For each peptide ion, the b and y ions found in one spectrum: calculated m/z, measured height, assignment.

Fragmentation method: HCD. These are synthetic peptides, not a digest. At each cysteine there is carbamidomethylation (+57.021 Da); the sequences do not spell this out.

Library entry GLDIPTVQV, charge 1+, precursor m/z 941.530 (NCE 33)
171.113  25 "b(2)"
246.145  31 "y(2)"
286.140  91 "b(3)"
345.213  20 "y(3)"
399.224  11 "b(4)"
446.261  4 "y(4)"
496.277  2 "b(5)"
543.314  100 "y(5)"
597.324  1 "b(6)"
656.398  3 "y(6)"
696.393  4 "b(7)"

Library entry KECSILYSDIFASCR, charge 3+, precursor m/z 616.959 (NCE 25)
175.119  2 "y(1)"
320.647  12 "y(5)++"
335.150  4 "y(2)"
366.191  2 "b(6)++"
377.189  4 "y(6)++"
418.175  1 "b(3)"
422.182  30 "y(3)"
447.723  8 "b(7)++"
491.239  3 "b(8)++"
493.219  58 "y(4)"
505.208  2 "b(4)"
548.753  6 "b(9)++"
605.295  3 "b(10)++"
618.292  15 "b(5)"
640.287  100 "y(5)"
731.376  34 "b(6)"
753.371  11 "y(6)"
868.398  9 "y(7)"
894.439  9 "b(7)"
955.430  8 "y(8)"
981.471  3 "b(8)"
1096.498  33 "b(9)"
1118.494  2 "y(9)"
1209.582  9 "b(10)"

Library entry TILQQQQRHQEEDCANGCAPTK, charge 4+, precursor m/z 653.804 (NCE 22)
215.139  25 "b(2)"
345.213  20 "y(3)"
374.176  27 "y(7)++"
409.695  9 "y(8)++"
416.250  13 "y(4)"
489.710  5 "y(9)++"
576.281  13 "y(5)"
598.944  22 "b(14)+++"
622.623  7 "b(15)+++"
633.302  75 "y(6)"
660.638  25 "b(16)+++"
679.645  20 "b(17)+++"
747.345  100 "y(7)"
789.018  7 "b(20)+++"
800.026  36 "y(20)+++"
817.898  27 "b(13)++"
818.383  36 "y(8)"
897.913  80 "b(14)++"
933.432  56 "b(15)++"
990.453  11 "b(16)++"